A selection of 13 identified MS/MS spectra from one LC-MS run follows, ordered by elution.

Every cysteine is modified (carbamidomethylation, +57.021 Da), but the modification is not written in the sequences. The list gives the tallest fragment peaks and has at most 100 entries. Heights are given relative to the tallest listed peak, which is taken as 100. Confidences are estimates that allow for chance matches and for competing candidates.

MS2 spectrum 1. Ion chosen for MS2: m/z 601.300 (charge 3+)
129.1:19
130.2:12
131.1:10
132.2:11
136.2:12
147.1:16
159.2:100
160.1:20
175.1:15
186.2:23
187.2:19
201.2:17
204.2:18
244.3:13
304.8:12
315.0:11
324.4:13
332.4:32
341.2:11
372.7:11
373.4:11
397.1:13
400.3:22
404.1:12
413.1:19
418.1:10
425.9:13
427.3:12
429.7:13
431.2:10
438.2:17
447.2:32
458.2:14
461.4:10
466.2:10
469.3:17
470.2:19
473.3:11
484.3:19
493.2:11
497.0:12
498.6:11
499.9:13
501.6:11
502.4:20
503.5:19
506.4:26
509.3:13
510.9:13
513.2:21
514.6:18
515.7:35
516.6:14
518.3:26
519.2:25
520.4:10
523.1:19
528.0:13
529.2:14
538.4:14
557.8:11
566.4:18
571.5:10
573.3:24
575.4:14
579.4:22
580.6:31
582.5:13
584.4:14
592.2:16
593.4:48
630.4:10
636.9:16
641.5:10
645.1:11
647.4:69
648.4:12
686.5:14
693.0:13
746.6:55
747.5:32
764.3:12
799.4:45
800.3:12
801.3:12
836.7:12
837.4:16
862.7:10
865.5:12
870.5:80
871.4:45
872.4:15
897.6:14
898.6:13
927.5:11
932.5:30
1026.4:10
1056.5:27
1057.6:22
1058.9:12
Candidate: IARGDNGDAWVEADGKK (near certain)
Share of listed intensity explained: 37% | Observed mass: 1800.878 Da
Annotation:
ion	m/z
y1	147.1
y3	332.4
y4	447.2
y5	518.3
y6	647.4
y7	746.6
y8	932.5
y9(2+)	502.4
b3	341.2
b8	799.4
b8(2+)	400.3
b9	870.5
b10	1056.5
b15(2+)	764.3
W immonium	159.2
y6 M+1	648.4
y7 M+1	747.5
b8 M+1	800.3
b9 M+1	871.4
b10 M+1	1057.6

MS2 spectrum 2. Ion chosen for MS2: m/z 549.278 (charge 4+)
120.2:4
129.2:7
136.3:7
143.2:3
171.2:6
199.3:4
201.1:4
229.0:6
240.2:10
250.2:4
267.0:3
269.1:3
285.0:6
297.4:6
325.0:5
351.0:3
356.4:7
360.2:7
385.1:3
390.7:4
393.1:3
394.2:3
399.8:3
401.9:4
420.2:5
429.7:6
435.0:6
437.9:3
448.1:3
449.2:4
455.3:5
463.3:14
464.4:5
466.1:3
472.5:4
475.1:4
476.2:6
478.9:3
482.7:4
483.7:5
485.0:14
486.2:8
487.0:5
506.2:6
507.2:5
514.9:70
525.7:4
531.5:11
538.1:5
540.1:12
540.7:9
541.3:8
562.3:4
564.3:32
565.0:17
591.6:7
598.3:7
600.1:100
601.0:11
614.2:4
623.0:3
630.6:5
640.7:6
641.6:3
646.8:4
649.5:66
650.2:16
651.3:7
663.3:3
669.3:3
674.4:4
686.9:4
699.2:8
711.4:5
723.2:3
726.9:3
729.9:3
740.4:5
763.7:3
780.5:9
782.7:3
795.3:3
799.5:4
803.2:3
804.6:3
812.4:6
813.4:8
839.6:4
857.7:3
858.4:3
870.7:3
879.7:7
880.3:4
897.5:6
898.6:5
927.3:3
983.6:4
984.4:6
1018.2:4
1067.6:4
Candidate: EKPQEGEVVAVGPGARDDQGR (near certain)
Share of listed intensity explained: 41% | Observed mass: 2193.083 Da
Annotation:
ion	m/z
y3	360.2
y10(2+)	514.9
y11(2+)	564.3
y12(2+)	600.1
y13(2+)	649.5
y14(2+)	699.2
b6	669.3
b8	897.5
b10	1067.6
b2-H2O	240.2
b7-H2O	780.5
b8 M+1	898.6

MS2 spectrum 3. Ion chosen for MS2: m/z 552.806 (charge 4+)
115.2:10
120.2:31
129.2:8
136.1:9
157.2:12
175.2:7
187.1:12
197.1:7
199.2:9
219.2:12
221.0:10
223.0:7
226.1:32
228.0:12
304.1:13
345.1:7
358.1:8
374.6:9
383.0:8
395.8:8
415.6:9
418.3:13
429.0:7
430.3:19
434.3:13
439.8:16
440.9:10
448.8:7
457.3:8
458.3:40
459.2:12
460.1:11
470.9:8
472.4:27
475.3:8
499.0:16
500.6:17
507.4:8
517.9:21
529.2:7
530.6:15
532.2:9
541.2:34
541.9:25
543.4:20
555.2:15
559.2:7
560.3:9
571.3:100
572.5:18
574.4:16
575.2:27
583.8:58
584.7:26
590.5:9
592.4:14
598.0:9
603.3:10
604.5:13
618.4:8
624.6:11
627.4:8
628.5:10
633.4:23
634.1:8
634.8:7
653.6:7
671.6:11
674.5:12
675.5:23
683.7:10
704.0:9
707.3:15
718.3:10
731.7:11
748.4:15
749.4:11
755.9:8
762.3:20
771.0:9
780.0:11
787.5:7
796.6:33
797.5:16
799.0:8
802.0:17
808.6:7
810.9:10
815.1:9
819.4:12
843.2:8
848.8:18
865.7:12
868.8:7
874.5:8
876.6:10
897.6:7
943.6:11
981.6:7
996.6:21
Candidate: RSTILPQFVGITFGVHNGHK (near certain)
Share of listed intensity explained: 36% | Observed mass: 2207.195 Da
Annotation:
ion	m/z
y5	592.4
y7	748.4
y9	996.6
y10(2+)	555.2
y11(2+)	583.8
y12(2+)	633.4
y14(2+)	771.0
y15(2+)	819.4
b3	345.1
b4	458.3
b5	571.3
b7	796.6
b8	943.6
b8(2+)	472.4
y5-H2O	574.4
b2-H2O	226.1
a1 or y1-H2O	129.2
F immonium	120.2
b4 M+1	459.2
b5 M+1	572.5
b7 M+1	797.5

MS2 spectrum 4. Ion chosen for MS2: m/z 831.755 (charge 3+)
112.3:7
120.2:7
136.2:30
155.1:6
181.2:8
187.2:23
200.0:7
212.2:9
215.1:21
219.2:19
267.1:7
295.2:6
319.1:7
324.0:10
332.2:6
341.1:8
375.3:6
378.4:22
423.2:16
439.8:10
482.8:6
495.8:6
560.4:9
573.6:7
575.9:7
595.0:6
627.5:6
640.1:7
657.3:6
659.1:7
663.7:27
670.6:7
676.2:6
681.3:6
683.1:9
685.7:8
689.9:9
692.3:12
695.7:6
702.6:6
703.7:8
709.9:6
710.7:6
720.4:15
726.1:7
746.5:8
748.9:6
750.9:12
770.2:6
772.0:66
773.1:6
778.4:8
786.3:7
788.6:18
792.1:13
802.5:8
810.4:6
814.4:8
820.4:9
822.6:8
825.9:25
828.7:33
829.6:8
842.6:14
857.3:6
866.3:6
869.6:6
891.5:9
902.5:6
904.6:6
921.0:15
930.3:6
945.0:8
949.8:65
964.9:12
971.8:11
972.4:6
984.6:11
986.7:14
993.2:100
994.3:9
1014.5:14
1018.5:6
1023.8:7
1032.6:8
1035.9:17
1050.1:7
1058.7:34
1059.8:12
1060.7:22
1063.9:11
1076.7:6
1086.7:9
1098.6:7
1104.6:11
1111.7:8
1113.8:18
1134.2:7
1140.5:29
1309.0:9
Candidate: TLYMSGGQLGCPIVFRGPNGAAAR (very likely)
Share of listed intensity explained: 44% | Observed mass: 2492.243 Da
Annotation:
ion	m/z
y9	869.6
y13(2+)	663.7
y15(2+)	772.0
y16(2+)	828.7
y18(2+)	921.0
y19(2+)	949.8
y20(2+)	993.2
y21(2+)	1058.7
b2	215.1
b3	378.4
b13(2+)	689.9
y11-NH3	1098.6
b7-H2O	692.3
b8-H2O	820.4
a2	187.2
y22(2+) or a11	1140.5
precursor-H2O(3+)	825.9
F immonium	120.2
Y immonium	136.2

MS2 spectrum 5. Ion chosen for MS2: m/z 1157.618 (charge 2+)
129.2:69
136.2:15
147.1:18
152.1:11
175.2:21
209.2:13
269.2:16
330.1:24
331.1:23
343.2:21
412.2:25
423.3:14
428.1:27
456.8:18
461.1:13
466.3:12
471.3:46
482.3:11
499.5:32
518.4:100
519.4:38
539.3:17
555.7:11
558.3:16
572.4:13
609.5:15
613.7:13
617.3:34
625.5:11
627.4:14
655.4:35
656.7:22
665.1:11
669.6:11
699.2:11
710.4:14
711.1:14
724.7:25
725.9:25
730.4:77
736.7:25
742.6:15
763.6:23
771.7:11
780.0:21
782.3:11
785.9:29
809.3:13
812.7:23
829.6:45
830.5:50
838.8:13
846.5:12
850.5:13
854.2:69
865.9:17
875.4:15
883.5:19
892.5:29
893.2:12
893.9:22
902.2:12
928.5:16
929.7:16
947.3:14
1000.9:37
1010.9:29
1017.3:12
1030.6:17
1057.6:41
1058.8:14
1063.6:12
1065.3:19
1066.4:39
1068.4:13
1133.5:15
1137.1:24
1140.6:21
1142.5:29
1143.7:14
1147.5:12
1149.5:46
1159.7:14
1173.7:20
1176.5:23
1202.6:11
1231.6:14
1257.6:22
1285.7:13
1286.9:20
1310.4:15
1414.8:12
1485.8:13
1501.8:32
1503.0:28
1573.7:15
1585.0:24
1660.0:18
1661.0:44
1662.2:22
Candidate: ALKDAGVSASEIDEVVLVGGQTR (near certain)
Share of listed intensity explained: 36% | Observed mass: 2313.221 Da
Annotation:
ion	m/z
y1	175.2
y4	461.1
y5	518.4
y6	617.3
y7	730.4
y8	829.6
y9	928.5
y10	1057.6
y12	1285.7
y13	1414.8
y14	1501.8
y16	1660.0
y16(2+)	830.5
b5	499.5
b7	655.4
b13	1257.6
b15	1485.8
b5-NH3	482.3
b6-NH3	539.3
b10-NH3	883.5
a5	471.3
a7	627.4
b8 or y14-H2O(2+)	742.6
precursor-NH3(2+)	1149.5
y5 M+1	519.4
y10 M+1	1058.8
y14 M+1	1503.0

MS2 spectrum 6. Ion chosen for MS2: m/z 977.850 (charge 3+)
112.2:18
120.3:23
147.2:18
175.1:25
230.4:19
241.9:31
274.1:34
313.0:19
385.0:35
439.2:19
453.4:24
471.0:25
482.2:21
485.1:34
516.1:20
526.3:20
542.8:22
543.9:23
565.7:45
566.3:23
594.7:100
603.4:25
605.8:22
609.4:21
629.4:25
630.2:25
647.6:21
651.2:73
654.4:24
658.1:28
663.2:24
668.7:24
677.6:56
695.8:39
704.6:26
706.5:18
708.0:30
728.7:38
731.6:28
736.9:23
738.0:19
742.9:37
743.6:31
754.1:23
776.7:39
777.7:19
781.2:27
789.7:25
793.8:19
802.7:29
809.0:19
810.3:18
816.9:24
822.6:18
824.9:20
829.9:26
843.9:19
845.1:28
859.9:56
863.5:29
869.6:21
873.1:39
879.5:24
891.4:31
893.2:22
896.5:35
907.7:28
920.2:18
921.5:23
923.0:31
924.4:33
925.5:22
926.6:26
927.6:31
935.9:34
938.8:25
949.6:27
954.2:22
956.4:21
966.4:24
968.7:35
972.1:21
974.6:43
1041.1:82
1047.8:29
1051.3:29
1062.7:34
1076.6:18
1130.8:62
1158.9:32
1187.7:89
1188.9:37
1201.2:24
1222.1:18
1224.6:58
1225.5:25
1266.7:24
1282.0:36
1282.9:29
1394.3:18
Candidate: AGLQDPNRPIGSFMFLGPTGVGKTELTK (near certain)
Share of listed intensity explained: 27% | Observed mass: 2930.528 Da
Annotation:
ion	m/z
y1	147.2
y7	776.7
y11	1130.8
y12	1187.7
y13(2+)	651.2
y16(2+)	863.5
y18(2+)	935.9
y23(2+)	1224.6
y24(2+)	1282.0
b5	485.1
b9	949.6
b10	1062.7
b13(2+)	677.6
b14(2+)	742.9
b16(2+)	873.1
b15(2+) or y23(3+)	816.9
precursor-H2O(3+)	972.1
F immonium	120.3
y7 M+1	777.7
y12 M+1	1188.9

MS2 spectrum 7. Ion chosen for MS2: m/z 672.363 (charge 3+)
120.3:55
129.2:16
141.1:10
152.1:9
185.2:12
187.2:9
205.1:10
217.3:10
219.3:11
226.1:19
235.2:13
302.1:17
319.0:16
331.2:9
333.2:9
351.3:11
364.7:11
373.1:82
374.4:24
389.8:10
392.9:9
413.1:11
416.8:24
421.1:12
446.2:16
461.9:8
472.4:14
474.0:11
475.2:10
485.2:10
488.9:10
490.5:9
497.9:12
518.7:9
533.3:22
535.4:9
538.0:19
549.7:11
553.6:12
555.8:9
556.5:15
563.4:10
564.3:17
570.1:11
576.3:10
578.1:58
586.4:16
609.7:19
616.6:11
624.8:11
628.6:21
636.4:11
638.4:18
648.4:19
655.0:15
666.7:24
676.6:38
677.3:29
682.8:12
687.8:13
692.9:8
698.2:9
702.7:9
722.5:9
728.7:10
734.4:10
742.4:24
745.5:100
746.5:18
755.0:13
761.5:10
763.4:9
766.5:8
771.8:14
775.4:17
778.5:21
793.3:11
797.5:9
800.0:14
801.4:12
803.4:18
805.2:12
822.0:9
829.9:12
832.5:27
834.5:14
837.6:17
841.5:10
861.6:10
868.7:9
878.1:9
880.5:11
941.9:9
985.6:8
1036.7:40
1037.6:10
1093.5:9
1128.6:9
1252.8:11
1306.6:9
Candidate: LGAIHAIVFGGFSPDSLASR (near certain)
Share of listed intensity explained: 31% | Observed mass: 2014.067 Da
Annotation:
ion	m/z
y3	333.2
y4	446.2
y5	533.3
y6	648.4
y7	745.5
y7(2+)	373.1
y8	832.5
y11	1093.5
b6	563.4
b7	676.6
b9(2+)	461.9
b10(2+) or y9(2+)	490.5
y10 or b11	1036.7
precursor-H2O(3+)	666.7
F immonium	120.3
y7 M+1	746.5

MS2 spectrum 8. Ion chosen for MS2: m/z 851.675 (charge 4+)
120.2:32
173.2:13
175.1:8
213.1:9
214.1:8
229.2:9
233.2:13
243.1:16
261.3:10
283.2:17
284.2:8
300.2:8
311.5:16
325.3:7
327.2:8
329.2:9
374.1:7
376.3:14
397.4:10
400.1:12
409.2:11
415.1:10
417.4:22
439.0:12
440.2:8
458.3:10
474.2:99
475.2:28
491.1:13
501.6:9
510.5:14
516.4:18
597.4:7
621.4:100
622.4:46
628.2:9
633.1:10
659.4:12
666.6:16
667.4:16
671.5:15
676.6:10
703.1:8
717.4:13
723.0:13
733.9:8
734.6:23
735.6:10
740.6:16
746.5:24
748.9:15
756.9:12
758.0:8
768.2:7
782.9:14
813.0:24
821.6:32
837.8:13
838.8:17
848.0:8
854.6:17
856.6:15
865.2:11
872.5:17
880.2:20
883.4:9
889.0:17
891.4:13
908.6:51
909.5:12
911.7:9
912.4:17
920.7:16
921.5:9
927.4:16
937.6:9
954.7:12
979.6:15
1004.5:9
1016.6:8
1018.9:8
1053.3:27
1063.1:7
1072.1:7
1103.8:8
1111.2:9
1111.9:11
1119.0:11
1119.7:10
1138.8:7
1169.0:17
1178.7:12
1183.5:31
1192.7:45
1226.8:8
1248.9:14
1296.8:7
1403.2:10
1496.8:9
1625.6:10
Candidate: SLNQQLEQAREQAQSQPAGGGGFLSSIFGGGQR (very likely)
Share of listed intensity explained: 43% | Observed mass: 3402.671 Da
Annotation:
ion	m/z
y1	175.1
y4	417.4
y5	474.2
y6	621.4
y6(2+)	311.5
y8	821.6
y9	908.6
y17(2+)	782.9
y20(2+)	954.7
b13	1496.8
b14(2+)	813.0
b15(2+)	856.6
b16(2+)	920.7
b24(2+)	1248.9
y7-NH3	717.4
b16-H2O(2+)	911.7
b23-H2O(2+)	1183.5
a2	173.2
y7 or y16(2+)	734.6
b18(2+) or y10-NH3	1004.5
y23(2+) or b22(2+)	1119.0
y11 or b10	1169.0
F immonium	120.2
y5 M+1	475.2
y6 M+1	622.4
y9 M+1	909.5

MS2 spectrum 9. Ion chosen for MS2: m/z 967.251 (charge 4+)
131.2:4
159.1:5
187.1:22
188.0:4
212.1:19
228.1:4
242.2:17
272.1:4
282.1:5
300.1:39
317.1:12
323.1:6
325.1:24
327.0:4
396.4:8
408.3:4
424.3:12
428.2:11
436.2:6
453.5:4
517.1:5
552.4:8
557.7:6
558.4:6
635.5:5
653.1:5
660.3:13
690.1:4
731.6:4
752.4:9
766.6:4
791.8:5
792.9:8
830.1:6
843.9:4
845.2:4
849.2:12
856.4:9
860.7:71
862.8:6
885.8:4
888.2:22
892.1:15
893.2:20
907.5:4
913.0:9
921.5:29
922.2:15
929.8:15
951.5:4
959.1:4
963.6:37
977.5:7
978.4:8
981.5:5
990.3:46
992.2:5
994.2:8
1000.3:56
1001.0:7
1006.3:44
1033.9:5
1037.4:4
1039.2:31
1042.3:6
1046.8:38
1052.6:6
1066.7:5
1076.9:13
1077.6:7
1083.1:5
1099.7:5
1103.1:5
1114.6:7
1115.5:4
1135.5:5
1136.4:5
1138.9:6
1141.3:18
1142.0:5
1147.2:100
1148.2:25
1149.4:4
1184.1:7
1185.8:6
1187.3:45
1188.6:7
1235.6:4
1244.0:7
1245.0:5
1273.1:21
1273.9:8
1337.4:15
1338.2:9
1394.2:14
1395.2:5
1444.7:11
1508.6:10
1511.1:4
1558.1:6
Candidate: DALQPNLVQTLEGNPALIHGGPFANIAHGCNSVIATR (near certain)
Share of listed intensity explained: 54% | Observed mass: 3864.975 Da
Annotation:
ion	m/z
y9	977.5
y10	1114.6
y11	1185.8
y17(2+)	893.2
y18(2+)	921.5
y19(2+)	990.3
y19(3+)	660.3
y20(2+)	1046.8
y21(2+)	1103.1
y23(2+)	1187.3
y25(2+)	1273.1
y25(3+)	849.2
y26(2+)	1337.4
y26(3+)	892.1
y27(2+)	1394.2
y27(3+)	929.8
y28(2+)	1444.7
y28(3+)	963.6
y29(2+)	1508.6
y29(3+)	1006.3
y30(2+)	1558.1
y30(3+)	1039.2
y31(3+)	1076.9
y33(3+)	1147.2
b2	187.1
b3	300.1
b4	428.2
b7	752.4
b17(2+)	888.2
b3-H2O	282.1
a2	159.1
a3	272.1
y10 M+1	1115.5

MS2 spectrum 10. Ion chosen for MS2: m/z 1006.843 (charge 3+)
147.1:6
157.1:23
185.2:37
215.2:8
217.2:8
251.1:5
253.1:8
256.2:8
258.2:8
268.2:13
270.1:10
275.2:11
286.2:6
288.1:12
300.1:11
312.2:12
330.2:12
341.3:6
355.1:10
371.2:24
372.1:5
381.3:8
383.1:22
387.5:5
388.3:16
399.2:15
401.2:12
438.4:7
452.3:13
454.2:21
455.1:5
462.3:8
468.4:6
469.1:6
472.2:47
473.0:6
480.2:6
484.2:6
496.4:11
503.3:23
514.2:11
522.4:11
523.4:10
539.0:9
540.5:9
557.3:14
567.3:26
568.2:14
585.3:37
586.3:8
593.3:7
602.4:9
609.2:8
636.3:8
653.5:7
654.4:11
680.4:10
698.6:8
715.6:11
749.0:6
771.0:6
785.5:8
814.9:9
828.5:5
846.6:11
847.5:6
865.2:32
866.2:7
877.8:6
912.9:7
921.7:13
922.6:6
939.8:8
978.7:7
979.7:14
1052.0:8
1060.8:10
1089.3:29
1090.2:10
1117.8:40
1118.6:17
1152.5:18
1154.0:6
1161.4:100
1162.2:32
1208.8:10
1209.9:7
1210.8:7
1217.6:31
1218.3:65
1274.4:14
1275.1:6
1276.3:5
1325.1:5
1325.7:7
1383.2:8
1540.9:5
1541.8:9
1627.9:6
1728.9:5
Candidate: ALADTIISGGYDITSGGTDNHLMLVDLQK (near certain)
Share of listed intensity explained: 53% | Observed mass: 3017.507 Da
Annotation:
ion	m/z
y1	147.1
y2	275.2
y3	388.3
y4	503.3
y5	602.4
y6	715.6
y8(2+)	480.2
y11	1325.7
y14	1540.9
y14(2+)	771.0
y15	1627.9
y15(2+)	814.9
y16	1728.9
y16(2+)	865.2
y17(2+)	921.7
y19(2+)	1060.8
y20(2+)	1089.3
y21(2+)	1117.8
y22(2+)	1161.4
y23(2+)	1217.6
y24(2+)	1274.4
b2	185.2
b3	256.2
b4	371.2
b5	472.2
b6	585.3
b8	785.5
y2-NH3	258.2
y7-H2O	828.5
b5-H2O	454.2
b6-H2O	567.3
b7-H2O	680.4
a2	157.1
a6	557.3
y19-NH3(2+) or y19-H2O(2+)	1052.0
y23-H2O(2+) or b24(2+)	1208.8
b4 M+1	372.1
b5-H2O M+1	455.1
b5 M+1	473.0
b6 M+1	586.3

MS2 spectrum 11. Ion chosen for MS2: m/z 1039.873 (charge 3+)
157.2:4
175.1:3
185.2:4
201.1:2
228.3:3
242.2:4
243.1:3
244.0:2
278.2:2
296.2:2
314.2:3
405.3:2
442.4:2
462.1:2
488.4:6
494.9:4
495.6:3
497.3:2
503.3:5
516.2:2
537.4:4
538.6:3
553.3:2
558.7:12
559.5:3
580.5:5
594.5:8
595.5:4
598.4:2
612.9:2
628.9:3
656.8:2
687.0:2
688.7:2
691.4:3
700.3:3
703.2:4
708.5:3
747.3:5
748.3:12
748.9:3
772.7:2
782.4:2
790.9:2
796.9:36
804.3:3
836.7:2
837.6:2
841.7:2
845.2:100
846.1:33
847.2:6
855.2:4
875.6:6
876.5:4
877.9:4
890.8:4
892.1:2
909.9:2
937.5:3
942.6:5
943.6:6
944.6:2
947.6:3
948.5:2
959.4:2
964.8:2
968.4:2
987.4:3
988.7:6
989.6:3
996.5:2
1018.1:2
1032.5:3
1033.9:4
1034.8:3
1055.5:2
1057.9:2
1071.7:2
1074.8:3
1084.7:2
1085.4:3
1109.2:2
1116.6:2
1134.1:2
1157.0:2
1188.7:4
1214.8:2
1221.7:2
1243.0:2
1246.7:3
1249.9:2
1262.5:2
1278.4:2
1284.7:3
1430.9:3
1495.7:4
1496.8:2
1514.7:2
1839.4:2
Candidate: ALGGYKDAVIQALEPPPIDNLGNASGFSFR (near certain)
Share of listed intensity explained: 44% | Observed mass: 3116.597 Da
Annotation:
ion	m/z
y1	175.1
y9	942.6
y10	1055.5
y12	1284.7
y14(2+)	748.3
y15(2+)	796.9
y16(2+)	845.2
b2	185.2
b3	242.2
b9	875.6
b10	988.7
b10(2+)	494.9
b11	1116.6
b11(2+)	558.7
b12(2+)	594.5
b10 M+1	989.6

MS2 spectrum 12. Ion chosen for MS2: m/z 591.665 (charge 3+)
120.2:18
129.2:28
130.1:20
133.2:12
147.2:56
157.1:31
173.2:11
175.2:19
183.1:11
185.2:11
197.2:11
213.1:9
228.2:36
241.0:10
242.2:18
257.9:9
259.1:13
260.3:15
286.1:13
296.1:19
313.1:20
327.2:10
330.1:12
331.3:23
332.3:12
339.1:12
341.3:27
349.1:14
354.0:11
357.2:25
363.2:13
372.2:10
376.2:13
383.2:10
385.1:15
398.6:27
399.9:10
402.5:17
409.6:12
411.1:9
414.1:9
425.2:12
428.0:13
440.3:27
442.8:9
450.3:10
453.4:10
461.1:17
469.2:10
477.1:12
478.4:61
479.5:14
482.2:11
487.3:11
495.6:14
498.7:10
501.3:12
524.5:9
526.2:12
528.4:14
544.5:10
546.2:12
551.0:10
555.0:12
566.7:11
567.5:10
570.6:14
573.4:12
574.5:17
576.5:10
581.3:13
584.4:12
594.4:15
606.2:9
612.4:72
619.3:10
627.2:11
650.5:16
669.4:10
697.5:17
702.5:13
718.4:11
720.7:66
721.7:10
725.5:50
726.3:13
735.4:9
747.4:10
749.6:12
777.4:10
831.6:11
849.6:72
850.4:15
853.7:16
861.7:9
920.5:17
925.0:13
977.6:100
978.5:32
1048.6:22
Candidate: VGALVGDLAGAEEIFALK (near certain)
Share of listed intensity explained: 48% | Observed mass: 1771.973 Da
Annotation:
ion	m/z
y1	147.2
y2	260.3
y3	331.3
y4	478.4
y6	720.7
y7	849.6
y8	920.5
y9	977.6
y10	1048.6
y11(2+)	581.3
b2	157.1
b3	228.2
b4	341.3
b5	440.3
b7	612.4
b8	725.5
y2-H2O	242.2
y5-H2O	573.4
b7-H2O	594.4
a2 or y1-H2O	129.2
F immonium	120.2
y4 M+1	479.5
y6 M+1	721.7
b8 M+1	726.3
y7 M+1	850.4
y9 M+1	978.5

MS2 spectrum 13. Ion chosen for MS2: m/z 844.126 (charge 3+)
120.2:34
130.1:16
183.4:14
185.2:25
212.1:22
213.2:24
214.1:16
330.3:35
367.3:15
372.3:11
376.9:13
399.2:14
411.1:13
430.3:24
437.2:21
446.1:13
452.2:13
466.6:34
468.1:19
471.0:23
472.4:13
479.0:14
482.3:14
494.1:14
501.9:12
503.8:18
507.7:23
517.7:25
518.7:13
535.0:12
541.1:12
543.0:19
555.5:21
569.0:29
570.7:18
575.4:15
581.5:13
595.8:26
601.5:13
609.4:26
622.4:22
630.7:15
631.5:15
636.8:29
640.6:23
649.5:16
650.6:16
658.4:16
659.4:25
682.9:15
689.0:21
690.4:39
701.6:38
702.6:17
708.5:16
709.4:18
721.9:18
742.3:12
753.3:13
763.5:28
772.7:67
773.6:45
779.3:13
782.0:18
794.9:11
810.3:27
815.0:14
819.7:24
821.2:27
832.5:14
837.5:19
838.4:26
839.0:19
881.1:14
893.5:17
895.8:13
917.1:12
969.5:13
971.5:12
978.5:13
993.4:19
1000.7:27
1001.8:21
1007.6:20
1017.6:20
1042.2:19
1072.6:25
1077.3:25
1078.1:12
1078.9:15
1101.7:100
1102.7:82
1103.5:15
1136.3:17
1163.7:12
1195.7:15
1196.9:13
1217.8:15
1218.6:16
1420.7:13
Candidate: AIFCESIANPGGVITDIAALSVIAK (near certain)
Share of listed intensity explained: 29% | Observed mass: 2529.356 Da
Annotation:
ion	m/z
y4	430.3
y6	630.7
y7	701.6
y8	772.7
y10	1000.7
y11	1101.7
b2	185.2
b6	708.5
b12	1217.8
b12(2+)	609.4
b20(2+)	1007.6
y1-NH3	130.1
b6-H2O	690.4
precursor-H2O(3+)	838.4
F immonium	120.2
y7 M+1	702.6
y10 M+1	1001.8
y11 M+1	1102.7

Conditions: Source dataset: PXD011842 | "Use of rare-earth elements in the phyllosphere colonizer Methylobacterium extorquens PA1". Organism: Methylorubrum extorquens PA1. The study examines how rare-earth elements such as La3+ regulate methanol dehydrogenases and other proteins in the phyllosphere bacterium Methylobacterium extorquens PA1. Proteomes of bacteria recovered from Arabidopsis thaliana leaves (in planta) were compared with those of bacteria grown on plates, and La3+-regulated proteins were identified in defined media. The sample: strain: PA1; material: bacterial cells. Proteins were cut into peptides with trypsin. Tandem mass spectra were obtained on Orbitrap Fusion by means of HCD fragmentation. Low-resolution MS/MS; allow 0.5 m/z on fragment masses.